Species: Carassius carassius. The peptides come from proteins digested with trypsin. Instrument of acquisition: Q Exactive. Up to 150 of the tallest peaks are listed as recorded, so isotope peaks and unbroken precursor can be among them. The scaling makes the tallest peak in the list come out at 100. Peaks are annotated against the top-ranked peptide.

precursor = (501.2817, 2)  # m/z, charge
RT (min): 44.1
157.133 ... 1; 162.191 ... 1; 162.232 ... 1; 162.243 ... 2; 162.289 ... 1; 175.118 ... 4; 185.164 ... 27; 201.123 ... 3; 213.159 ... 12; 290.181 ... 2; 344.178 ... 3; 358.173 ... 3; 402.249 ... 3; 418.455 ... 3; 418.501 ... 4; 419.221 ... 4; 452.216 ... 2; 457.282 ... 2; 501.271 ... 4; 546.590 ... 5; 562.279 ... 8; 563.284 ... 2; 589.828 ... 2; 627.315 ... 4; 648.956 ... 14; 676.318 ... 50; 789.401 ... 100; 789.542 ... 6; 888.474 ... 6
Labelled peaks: 175.118: y1 +R; 402.249: y4 +GGI; 562.279: y5 +C[+57.0215]; 676.318: y6 +N; 789.401: y7 +I; 888.474: y8 +V; 213.159: b2 +IV; 185.164: a2; 563.284: y5 iso1
What it could be:
#1 IVINC[+57.0215]GGIR (99%)
Modifications: carbamidomethylation on C5; Chemical formula: C42H76N14O12S; Theoretical neutral mass: 1000.5488 Da; Mass error: +0.1 ppm; Intensity explained: 76%; Backbone bonds with an ion: 6 of 8; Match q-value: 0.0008; Observed mass: 1000.549 Da; Residues the ladder does not order: G6-I8